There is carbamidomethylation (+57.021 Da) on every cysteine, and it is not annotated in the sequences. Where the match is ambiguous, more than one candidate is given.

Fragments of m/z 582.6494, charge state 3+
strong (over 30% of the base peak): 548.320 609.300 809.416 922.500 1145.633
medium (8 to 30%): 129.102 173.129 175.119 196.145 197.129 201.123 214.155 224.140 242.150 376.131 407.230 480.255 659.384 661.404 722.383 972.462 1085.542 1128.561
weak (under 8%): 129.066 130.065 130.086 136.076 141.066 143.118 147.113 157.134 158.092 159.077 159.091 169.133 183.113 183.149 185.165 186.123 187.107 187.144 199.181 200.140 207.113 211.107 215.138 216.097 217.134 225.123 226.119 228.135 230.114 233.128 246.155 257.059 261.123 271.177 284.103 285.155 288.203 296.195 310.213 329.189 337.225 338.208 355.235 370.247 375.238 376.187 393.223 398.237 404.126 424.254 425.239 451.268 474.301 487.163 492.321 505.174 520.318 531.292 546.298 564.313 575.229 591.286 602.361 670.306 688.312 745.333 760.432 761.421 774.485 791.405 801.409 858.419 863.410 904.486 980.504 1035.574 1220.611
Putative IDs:
* VQGIKN(deam)DTDLLPYLR [85%]
Formula: C78H128N20O25
Calculated monoisotopic mass: 1744.9360 Da
Cleavages seen: 10 of 14
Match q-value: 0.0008
Precursor neutral mass: 1744.926 Da
Residues whose order the peaks leave open: V1-Q2, N6-D9
What each peak is: 175.119 is y1 +R | 288.203 is y2 +L | 451.268 is y3 +Y | 548.320 is y4 +P | 661.404 is y5 +L | 774.485 is y6 +L | 1220.611 is y10 | 228.135 is b2 +VQ | 285.155 is b3 +G | 398.237 is b4 +I | 972.462 is b9 | 1085.542 is b10 +L | 158.092 is y1-NH3 | 271.177 is y2-NH3 | 531.292 is y4-NH3 | 211.107 is b2-NH3 | 200.140 is a2 | 370.247 is a4 | 136.076 is Imm-Y

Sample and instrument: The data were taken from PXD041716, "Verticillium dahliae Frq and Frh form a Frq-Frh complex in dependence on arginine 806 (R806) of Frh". Sample species: Verticillium dahliae JR2. Recorded for this sample: strain: JR2; material: mycelium; medium: simulated xylem medium; time: 2 days; extract: GFP pull-down eluate. Digestion was done with trypsin. Data were collected on Q Exactive HF. These are deconvoluted peaks, so an ion of higher charge, the precursor included, can appear at its 1+ m/z.